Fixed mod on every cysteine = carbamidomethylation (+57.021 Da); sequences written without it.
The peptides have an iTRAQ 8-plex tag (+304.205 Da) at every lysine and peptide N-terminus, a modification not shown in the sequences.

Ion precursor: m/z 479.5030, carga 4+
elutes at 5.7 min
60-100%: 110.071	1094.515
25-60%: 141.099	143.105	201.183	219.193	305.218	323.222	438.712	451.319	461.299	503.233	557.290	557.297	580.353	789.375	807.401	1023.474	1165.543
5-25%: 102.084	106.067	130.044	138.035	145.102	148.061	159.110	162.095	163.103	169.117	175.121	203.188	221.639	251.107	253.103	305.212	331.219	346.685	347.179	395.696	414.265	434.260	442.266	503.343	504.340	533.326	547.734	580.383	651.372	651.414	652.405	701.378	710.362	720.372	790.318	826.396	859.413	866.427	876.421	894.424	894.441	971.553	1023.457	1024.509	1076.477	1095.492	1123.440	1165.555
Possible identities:
1. HDYSSEAAVAKE | 99%
Matched intensity: 41%
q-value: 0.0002
Precursor neutral mass: 1913.983 Da
Annotation:
110.07,Imm-H
148.06,y1
221.64,b1++
305.21,tag ion
438.71,b5-H2O++
442.27,b1
503.23,b6-H2O++
557.30,b2
580.35,y2
720.37,b3
789.38,b4-H2O
807.40,b4
866.43,a5
876.42,b5-H2O
894.42,b5
1023.47,b6
1076.48,b7-H2O
1094.52,b7
1165.54,b8

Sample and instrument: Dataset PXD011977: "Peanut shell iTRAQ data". Species sampled: Arachis hypogaea. Experimental condition: run type: fraction series; material: shell; extract: high-pH reversed-phase peptide fraction; itraq channels: mixed treatment conditions. Proteolysis was carried out with trypsin. Acquisition was done on TripleTOF 5600.